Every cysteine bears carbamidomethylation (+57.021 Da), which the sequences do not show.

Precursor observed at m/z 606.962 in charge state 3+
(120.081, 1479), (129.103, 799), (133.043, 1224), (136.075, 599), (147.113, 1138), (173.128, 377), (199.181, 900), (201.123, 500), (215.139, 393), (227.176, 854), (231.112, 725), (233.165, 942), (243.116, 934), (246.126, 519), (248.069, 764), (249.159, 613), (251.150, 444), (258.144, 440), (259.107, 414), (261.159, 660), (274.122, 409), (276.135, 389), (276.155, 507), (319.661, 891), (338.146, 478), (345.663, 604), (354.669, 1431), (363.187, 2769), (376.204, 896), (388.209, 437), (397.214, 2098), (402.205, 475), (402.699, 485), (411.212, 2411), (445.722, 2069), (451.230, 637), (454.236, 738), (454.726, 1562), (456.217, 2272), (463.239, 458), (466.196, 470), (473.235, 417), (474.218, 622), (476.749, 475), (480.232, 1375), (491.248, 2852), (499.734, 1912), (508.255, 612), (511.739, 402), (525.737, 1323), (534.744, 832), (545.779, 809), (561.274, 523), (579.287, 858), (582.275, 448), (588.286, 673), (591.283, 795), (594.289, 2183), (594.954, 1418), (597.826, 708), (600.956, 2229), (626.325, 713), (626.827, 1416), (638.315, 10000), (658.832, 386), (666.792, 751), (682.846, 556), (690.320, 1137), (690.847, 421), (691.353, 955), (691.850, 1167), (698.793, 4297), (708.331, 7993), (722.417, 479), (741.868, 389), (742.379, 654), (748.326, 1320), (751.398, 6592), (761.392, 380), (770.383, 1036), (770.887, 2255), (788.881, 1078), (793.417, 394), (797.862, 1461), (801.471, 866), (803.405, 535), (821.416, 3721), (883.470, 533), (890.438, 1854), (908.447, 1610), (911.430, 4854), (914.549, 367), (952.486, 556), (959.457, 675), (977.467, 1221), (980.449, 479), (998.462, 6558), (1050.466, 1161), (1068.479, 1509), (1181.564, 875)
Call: EAHIQELSCLFQSEK
Estimated probability: 99%
Alternative assignments: none found
Mods: only the fixed ones; Chemical formula: C78H123N21O27S; Calculated mass: 1817.8618 Da; Matched intensity: 68%; Observed mass: 1817.864 Da; Residues whose order the peaks leave open: E1-H3
Ion assignments:
120.081 imm F
129.103 y1-H2O
133.043 imm C(cam)
147.113 y1
173.128 internal-LS-CO
201.123 internal-LS
233.165 internal-LF-CO
246.126 y4++
248.069 internal-SC
251.150 internal-HI
258.144 y2-H2O
261.159 internal-LF
274.122 internal-CL
276.135 internal-FQ
276.155 y2
319.661 y5++
338.146 b3
345.663 b6-H2O++
354.669 b6++
363.187 y3
376.204 y6++
402.205 b7-H2O++
402.699 b7-NH3++
411.212 b7++
445.722 b8-H2O++
451.230 b4
454.726 b8++
456.217 y7++
473.235 y4-H2O
474.218 y4-NH3
491.248 y4
499.734 y8++
508.255 internal-HIQE
525.737 b9-H2O++
534.744 b9++
561.274 b5-H2O
579.287 b5
582.275 b10-H2O++
591.283 b10++
600.956 parent-H2O+++
638.315 y5
690.320 b6-H2O
708.331 b6
751.398 y6
793.417 a7
803.405 b7-H2O
821.416 b7
890.438 b8-H2O
908.447 b8
911.430 y7
980.449 y8-H2O
998.462 y8
1050.466 b9-H2O
1068.479 b9
1181.564 b10

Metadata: Experimental condition: run type: standard. Fragmented using HCD. These are synthetic peptides, not a digest.